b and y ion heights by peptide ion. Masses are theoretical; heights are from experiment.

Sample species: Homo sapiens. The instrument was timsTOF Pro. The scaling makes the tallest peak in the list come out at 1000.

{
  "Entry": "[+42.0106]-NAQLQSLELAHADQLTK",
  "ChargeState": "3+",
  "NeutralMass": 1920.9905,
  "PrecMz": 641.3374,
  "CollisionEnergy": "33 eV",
  "mz_array": [442.235, 883.463, 619.841, 498.777, 469.241, 996.547, 604.330, 926.458, 883.476, 1039.542, 684.331],
  "intensity_array": [1000, 816, 493, 424, 393, 332, 280, 188, 175, 144, 135],
  "ion": ["y8(2+)", "y8", "y11(2+)", "y9(2+)", "b4", "y9", "y5", "b8", "y16(2+)", "b9", "b6"]
}

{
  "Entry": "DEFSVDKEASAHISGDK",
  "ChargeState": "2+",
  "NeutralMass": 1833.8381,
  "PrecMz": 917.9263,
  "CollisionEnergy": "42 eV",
  "mz_array": [885.442, 406.193, 245.077, 519.277, 693.273, 1142.580, 1014.485, 950.410, 727.373, 1021.447, 392.145, 1108.479],
  "intensity_array": [1000, 800, 706, 682, 624, 624, 600, 471, 435, 400, 282, 235],
  "ion": ["y9", "y4", "b2", "y5", "b6", "y11", "y10", "b8", "y7", "b9", "b3", "b10"]
}

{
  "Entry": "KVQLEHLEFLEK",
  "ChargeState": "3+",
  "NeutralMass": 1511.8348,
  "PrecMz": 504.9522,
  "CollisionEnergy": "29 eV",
  "mz_array": [424.753, 619.351, 522.772, 643.343, 579.314, 368.211, 489.274, 778.435, 665.350, 536.308, 228.171, 389.239, 735.415, 915.493, 458.250, 562.809, 692.877, 469.313, 598.356, 977.541, 276.155, 848.499, 1044.536, 1157.620, 356.229, 1124.610],
  "intensity_array": [1000, 761, 739, 702, 679, 627, 567, 552, 537, 530, 515, 507, 492, 492, 463, 433, 418, 410, 351, 321, 299, 261, 224, 216, 82, 82],
  "ion": ["b7(2+)", "b10(2+)", "y8(2+)", "y10(2+)", "y9(2+)", "b6(2+)", "b8(2+)", "y6", "y5", "y4", "b2", "y3", "b6", "y7", "y7(2+)", "b9(2+)", "y11(2+)", "b4", "b5", "b8", "y2", "b7", "y8", "y9", "b3", "b9"]
}

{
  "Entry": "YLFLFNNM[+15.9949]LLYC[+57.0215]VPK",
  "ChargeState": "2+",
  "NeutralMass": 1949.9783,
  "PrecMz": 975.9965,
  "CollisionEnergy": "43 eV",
  "mz_array": [1414.686, 424.223, 277.155, 244.166, 1172.581, 684.376, 537.307, 503.265, 343.234, 779.412, 798.419, 1039.531, 666.328, 892.496],
  "intensity_array": [1000, 988, 814, 768, 709, 663, 640, 570, 512, 512, 488, 279, 256, 233],
  "ion": ["y11", "b3", "b2", "y2", "b9", "b5", "b4", "y4", "y3", "y6", "b6", "y8", "y5", "y7"]
}

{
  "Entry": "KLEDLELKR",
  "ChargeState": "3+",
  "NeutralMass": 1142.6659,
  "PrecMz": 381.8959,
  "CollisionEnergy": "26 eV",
  "mz_array": [416.298, 773.452, 599.340, 387.229, 303.214, 545.341, 508.293, 451.751, 486.256, 902.494, 371.229, 658.425, 485.284, 728.383],
  "intensity_array": [1000, 500, 471, 341, 303, 293, 279, 255, 250, 202, 168, 154, 53, 53],
  "ion": ["y3", "y6", "b5", "y6(2+)", "y2", "y4", "y8(2+)", "y7(2+)", "b4", "y7", "b3", "y5", "b8(2+)", "b6"]
}

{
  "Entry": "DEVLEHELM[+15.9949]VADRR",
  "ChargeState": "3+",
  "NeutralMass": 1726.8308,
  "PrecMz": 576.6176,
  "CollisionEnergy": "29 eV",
  "mz_array": [382.198, 571.790, 692.854, 331.220, 245.077, 503.261, 636.312, 438.740, 742.388, 517.284, 344.145, 606.284, 457.229, 483.232],
  "intensity_array": [1000, 926, 752, 661, 628, 579, 570, 554, 479, 298, 223, 198, 99, 83],
  "ion": ["y6(2+)", "y9(2+)", "y11(2+)", "y2", "b2", "y8(2+)", "y10(2+)", "y7(2+)", "y12(2+)", "y4", "b3", "b10(2+)", "b4", "b8(2+)"]
}